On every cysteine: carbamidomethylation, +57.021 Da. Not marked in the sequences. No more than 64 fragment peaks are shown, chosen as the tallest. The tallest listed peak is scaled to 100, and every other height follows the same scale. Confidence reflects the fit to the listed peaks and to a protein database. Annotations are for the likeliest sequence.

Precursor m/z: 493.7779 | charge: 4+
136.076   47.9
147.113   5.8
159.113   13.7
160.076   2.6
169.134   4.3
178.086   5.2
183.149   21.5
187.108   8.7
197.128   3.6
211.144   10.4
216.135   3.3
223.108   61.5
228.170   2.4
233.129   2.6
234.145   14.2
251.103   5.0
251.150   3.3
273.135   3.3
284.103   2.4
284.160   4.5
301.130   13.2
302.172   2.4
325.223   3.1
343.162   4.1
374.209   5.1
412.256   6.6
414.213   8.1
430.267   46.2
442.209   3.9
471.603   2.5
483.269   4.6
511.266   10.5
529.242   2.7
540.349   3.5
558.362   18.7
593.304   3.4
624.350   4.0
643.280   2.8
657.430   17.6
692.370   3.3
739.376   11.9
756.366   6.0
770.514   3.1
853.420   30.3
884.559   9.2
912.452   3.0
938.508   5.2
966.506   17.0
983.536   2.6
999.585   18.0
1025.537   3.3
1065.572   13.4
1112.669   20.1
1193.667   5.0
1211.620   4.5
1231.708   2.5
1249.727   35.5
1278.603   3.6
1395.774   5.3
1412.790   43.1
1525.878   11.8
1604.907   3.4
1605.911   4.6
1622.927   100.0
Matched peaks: 147.113 (y1 +K) | 234.145 (y2 +S) | 430.267 (y4 +PV) | 558.362 (y5 +K) | 657.430 (y6 +V) | 770.514 (y7 +I) | 884.559 (y8 +N) | 999.585 (y9 +D) | 1112.669 (y10 +I) | 1249.727 (y11 +H) | 1412.790 (y12 +Y) | 471.603 (y12+++) | 1525.878 (y13 +I) | 1622.927 (y14 +P) | 187.108 (b2 +VS) | 216.135 (y2-H2O) | 412.256 (y4-H2O) | 540.349 (y5-H2O) | 1231.708 (y11-H2O) | 1395.774 (y12-NH3) | 1604.907 (y14-H2O) | 1605.911 (y14-NH3) | 159.113 (a2) | 169.134 (int. PV-CO) | 183.149 (int. PI-CO) | 197.128 (int. PV) | 211.144 (int. PI) | 223.108 (int. SY-CO) | 228.170 (int. VK) | 251.103 (int. SY) | 251.150 (int. HI) | 273.135 (int. YH-CO) | 284.160 (int. PVS) | 301.130 (int. YH) | 325.223 (int. VKP) | 343.162 (int. IDN) | 374.209 (int. YPI) | 414.213 (int. IYH) | 511.266 (int. PIYH) | 529.242 (int. YHID) | 624.350 (int. PIYHI) | 739.376 (int. PIYHID) | 136.076 (immonium Y)
What it could be:
1) VSYPIYHIDNIVKPVSK [99%]
Explained intensity: 83%
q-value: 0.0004
Residues whose order the peaks leave open: V1-S2, P14-V15

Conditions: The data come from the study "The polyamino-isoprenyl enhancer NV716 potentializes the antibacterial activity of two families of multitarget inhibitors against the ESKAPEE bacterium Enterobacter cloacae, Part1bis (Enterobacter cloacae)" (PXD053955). Organism(s): Enterobacter cloacae. Sample conditions: strain: ATCC 23355; material: cell lysate; extract: streptavidin enrichment of click-labelled proteins. Proteins were subjected to digestion with trypsin. Measurements were performed with Q Exactive Plus as the instrument. The software merged each recognised isotope cluster into one peak at charge 1.